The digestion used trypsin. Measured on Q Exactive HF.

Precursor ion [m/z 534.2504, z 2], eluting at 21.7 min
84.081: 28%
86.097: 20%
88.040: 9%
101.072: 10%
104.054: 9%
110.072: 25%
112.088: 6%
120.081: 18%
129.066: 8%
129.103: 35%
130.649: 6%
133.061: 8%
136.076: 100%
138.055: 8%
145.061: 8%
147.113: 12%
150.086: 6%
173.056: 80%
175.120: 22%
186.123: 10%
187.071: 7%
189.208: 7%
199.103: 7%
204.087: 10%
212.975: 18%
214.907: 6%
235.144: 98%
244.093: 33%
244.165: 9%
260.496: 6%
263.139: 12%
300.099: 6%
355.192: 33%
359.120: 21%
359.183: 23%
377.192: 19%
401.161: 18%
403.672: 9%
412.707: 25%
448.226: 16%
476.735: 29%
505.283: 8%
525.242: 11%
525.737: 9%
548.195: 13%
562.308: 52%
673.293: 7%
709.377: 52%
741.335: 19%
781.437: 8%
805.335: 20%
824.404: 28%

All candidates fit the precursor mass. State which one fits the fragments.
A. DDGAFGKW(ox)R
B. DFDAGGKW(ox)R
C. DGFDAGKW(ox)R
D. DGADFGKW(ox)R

It is D, DGADFGKW(ox)R. A count of matched b and y ions gives 8 for A, 5 for B, 7 for C and 13 for D.

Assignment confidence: highly likely
Matched peaks:
y1: 175.120
y2: 377.192
y3: 505.283
y4: 562.308
y5: 709.377
y5 2+: 355.192
y6: 824.404
y6 2+: 412.707
y7 2+: 448.226
y8 2+: 476.735
b2: 173.056
b3: 244.093
b4: 359.120
y2-H2O: 359.183
b7-H2O: 673.293
a1: 88.040
a2: 145.061
precursor-H2O 2+: 525.242
precursor-NH3 2+: 525.737
internal GA-CO: 101.072
internal GA: 129.066
internal GK: 186.123
internal AD: 187.071
immonium K-NH3: 84.081
immonium R-NH3: 112.088
immonium F: 120.081